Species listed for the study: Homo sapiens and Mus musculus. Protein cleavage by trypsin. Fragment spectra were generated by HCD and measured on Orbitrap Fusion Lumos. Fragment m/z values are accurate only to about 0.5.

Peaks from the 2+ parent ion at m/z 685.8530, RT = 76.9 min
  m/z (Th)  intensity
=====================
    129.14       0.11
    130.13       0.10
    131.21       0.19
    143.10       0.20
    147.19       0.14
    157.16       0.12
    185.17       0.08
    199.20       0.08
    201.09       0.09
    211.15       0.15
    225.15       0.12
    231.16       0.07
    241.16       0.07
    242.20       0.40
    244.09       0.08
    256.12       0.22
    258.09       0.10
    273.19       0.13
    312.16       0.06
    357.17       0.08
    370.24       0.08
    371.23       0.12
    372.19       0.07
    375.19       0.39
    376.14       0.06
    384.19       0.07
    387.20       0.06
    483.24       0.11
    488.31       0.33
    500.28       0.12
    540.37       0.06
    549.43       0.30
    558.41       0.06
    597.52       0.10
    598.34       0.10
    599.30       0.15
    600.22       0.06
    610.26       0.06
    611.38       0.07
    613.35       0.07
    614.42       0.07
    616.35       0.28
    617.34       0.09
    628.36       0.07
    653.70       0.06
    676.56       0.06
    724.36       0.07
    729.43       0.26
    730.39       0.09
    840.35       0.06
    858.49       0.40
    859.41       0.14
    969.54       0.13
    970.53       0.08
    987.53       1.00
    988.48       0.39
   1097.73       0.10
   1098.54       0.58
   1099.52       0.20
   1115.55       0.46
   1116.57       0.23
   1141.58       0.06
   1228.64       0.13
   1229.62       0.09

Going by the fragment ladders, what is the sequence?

Converting the precursor at m/z 685.8530 (2+) to neutral mass gives 1369.691 Da.

y series from the C-terminal end, starting value H2O + H+ (19.018):
y1 147.19: +128.17 = K/Q
y2 375.19: +228.00 = C(+125.05)
y3 488.31: +113.12 = L/I
y4 616.35: +128.04 = K/Q
y5 729.43: +113.08 = L/I
y6 858.49: +129.06 = E
y7 987.53: +129.04 = E
y8 1115.55: +128.02 = K/Q
y9 1228.64: +113.09 = L/I
The gap from the last y ion to the whole peptide (MH+) is 142.06, which corresponds to possibly A + A

Reading from the N-terminal end, the b series starts at a proton (1.007):
b2 143.10: +142.09 = possibly A + A
b3 256.12: +113.02 = L/I
b4 384.19: +128.07 = K/Q

The steps fix <142.09>L(K/Q)EEL(K/Q)LC[+125.0477](K/Q), where a mass stands for residues that they leave open. Any L could be I.

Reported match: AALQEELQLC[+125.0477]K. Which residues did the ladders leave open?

Gap 142.09 -> AA (142.074)
The peptide's calculated mass is 1369.691 Da.

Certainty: confident
Assignments: y1 = 147.19, y2 = 375.19, y3 = 488.31, y4 = 616.35, y5 = 729.43, y6 = 858.49, y7 = 987.53, y8 = 1115.55, y8^2 = 558.41, y9 = 1228.64, b2 = 143.10, b3 = 256.12, b4 = 384.19, y1-18 = 129.14, y2-18 = 357.17, y4-17 = 599.30, y6-18 = 840.35, y7-18 = 969.54, y8-17 = 1098.54, y8-18^2 = 549.43, y2 iso1 = 376.14, y4-17 iso1 = 600.22, y4 iso1 = 617.34, y5 iso1 = 730.39, y6 iso1 = 859.41, y7 iso1 = 988.48, y8-17 iso1 = 1099.52, y8 iso1 = 1116.57, y9 iso1 = 1229.62